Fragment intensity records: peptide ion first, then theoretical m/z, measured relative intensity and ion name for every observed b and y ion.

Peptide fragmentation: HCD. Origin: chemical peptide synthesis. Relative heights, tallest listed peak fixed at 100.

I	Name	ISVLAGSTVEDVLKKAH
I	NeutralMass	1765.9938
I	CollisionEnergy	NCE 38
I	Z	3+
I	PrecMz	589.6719
ProductMz;Abund;Ion
156.077;100;y1
201.123;45;b2
227.114;25;y2
298.698;1;y5(2+)
300.192;28;b3
348.232;1;y6(2+)
355.209;29;y3
405.745;2;y7(2+)
413.276;1;b4
470.267;7;y8(2+)
483.304;25;y4
484.313;5;b5
519.801;8;y9(2+)
570.325;7;y10(2+)
596.388;19;y5
613.841;7;y11(2+)
642.351;18;y12(2+)
677.870;19;y13(2+)
695.456;12;y6
734.412;7;y14(2+)
810.483;14;y7
939.526;24;y8
1038.594;9;y9
1139.642;5;y10
1226.674;2;y11
1283.695;5;y12
1284.705;3;b13
1354.733;4;y13
END

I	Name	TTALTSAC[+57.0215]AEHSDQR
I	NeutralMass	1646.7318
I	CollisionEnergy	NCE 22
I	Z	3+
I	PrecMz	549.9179
ProductMz;Abund;Ion
203.103;21;b2
274.140;8;b3
303.178;11;y2
387.224;4;b4
501.707;2;y8(2+)
505.237;1;y4
537.225;5;y9(2+)
580.741;18;y10(2+)
631.265;53;y11(2+)
642.295;2;y5
673.288;1;b13(2+)
687.807;35;y12(2+)
723.326;100;y13(2+)
773.849;5;y14(2+)
END

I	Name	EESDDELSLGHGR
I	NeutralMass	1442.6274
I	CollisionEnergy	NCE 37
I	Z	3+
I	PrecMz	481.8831
ProductMz;Abund;Ion
175.119;12;y1
185.103;6;y3(2+)
213.614;8;y4(2+)
232.140;18;y2
259.092;4;b2
270.156;8;y5(2+)
313.672;15;y6(2+)
369.199;14;y3
370.214;9;y7(2+)
426.221;90;y4
434.735;2;y8(2+)
492.249;5;y9(2+)
539.305;40;y5
549.762;2;y10(2+)
576.178;1;b5
593.278;2;y11(2+)
626.337;100;y6
739.421;30;y7
868.464;7;y8
983.490;6;y9
END

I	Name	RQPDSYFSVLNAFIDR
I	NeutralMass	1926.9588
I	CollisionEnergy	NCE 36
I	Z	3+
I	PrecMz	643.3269
ProductMz;Abund;Ion
175.119;92;y1
285.167;14;b2
290.146;8;y2
403.230;19;y3
491.225;7;b8(2+)
497.247;28;b4
550.298;37;y4
584.279;41;b5
621.336;49;y5
735.378;100;y6
747.342;82;b6
848.462;70;y7
894.410;24;b7
947.531;9;y8
981.442;34;b8
1034.563;26;y9
1080.511;24;b9
1193.595;6;b10
END

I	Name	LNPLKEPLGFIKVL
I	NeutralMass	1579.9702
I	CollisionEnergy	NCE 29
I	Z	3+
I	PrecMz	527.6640
ProductMz;Abund;Ion
132.102;4;y1
228.134;64;b2
231.170;7;y2
310.213;4;y5(2+)
325.187;2;b3
338.723;2;y6(2+)
359.265;14;y3
396.734;3;b7(2+)
443.792;4;y8(2+)
472.349;9;y4
572.360;10;y10(2+)
619.418;3;y5
628.902;6;y11(2+)
676.439;19;y6
677.429;100;y12(2+)
695.409;2;b6
734.450;4;y13(2+)
789.523;1;y7
792.461;1;b7
886.576;11;y8
1015.619;4;y9
1143.714;4;y10
END

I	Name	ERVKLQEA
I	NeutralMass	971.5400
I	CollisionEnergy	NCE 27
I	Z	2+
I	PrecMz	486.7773
ProductMz;Abund;Ion
219.098;24;y2
286.151;24;b2
347.156;17;y3
377.732;31;b6(2+)
385.219;22;b3
422.256;62;y7(2+)
442.253;100;b7(2+)
460.240;7;y4
513.314;36;b4
626.398;43;b5
687.404;12;y6
754.457;84;b6
END

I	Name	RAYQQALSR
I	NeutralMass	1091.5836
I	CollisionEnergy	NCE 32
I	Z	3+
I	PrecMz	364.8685
ProductMz;Abund;Ion
175.119;79;y1
228.146;49;b2
260.137;7;b4(2+)
262.151;72;y2
375.235;91;y3
391.209;100;b3
446.272;72;y4
519.267;74;b4
574.331;20;y5
647.326;16;b5
END

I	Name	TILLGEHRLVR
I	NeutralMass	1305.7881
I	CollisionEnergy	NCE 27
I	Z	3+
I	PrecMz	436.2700
ProductMz;Abund;Ion
175.119;2;y1
215.139;9;b2
328.223;2;b3
340.719;4;y5(2+)
433.751;11;y7(2+)
490.293;21;y8(2+)
546.835;100;y9(2+)
603.378;4;y10(2+)
END

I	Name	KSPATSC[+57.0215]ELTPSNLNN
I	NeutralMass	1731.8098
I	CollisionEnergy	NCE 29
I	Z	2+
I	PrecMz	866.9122
ProductMz;Abund;Ion
133.061;8;y1
216.134;8;b2
247.104;40;y2
360.188;7;y3
384.224;14;b4
474.231;3;y4
485.272;7;b5
538.258;4;b10(2+)
561.263;1;y5
572.304;4;b6
586.784;2;b11(2+)
630.300;2;b12(2+)
658.315;85;y6
687.322;7;b13(2+)
732.334;5;b7
743.864;21;b14(2+)
759.363;27;y7
800.885;4;b15(2+)
861.377;13;b8
872.447;1;y8
974.461;32;b9
1075.509;100;b10
1172.562;1;b11
1259.594;6;b12
1373.637;7;b13
1486.721;4;b14
END

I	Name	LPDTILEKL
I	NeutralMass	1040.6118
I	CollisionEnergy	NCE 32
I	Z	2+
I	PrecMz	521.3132
ProductMz;Abund;Ion
132.102;6;y1
211.144;6;b2
260.197;18;y2
326.171;3;b3
389.239;9;y3
427.219;16;b4
455.766;17;b8(2+)
464.771;100;y8(2+)
502.324;15;y4
540.303;15;b5
615.408;8;y5
653.387;3;b6
716.455;16;y6
782.429;3;b7
831.482;29;y7
910.524;4;b8
928.535;33;y8
END

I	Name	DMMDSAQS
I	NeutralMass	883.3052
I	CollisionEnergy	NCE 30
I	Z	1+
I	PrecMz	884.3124
ProductMz;Abund;Ion
234.108;30;y2
247.075;100;b2
305.146;6;y3
378.115;40;b3
493.142;27;b4
580.174;23;b5
651.211;14;b6
END

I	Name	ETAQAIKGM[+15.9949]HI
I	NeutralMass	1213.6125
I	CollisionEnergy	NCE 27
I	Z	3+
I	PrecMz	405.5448
ProductMz;Abund;Ion
132.102;6;y1
231.098;3;b2
269.161;16;y2
301.160;44;y5(2+)
357.702;22;y6(2+)
393.221;98;y7(2+)
457.250;41;y8(2+)
473.218;31;y4
492.768;100;y9(2+)
501.230;2;b5
543.292;16;y10(2+)
601.313;33;y5
714.397;8;y6
785.434;17;y7
END

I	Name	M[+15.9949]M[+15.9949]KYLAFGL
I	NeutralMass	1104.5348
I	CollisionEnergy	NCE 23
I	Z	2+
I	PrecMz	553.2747
ProductMz;Abund;Ion
132.102;22;y1
189.123;96;y2
295.078;12;b2
336.192;63;y3
385.682;10;b6(2+)
407.229;16;y4
423.173;4;b3
459.217;57;b7(2+)
479.757;1;y8(2+)
487.727;49;b8(2+)
520.313;4;y5
586.236;7;b4
683.376;5;y6
699.320;32;b5
770.358;100;b6
811.471;17;y7
917.426;85;b7
958.507;4;y8
974.447;25;b8
END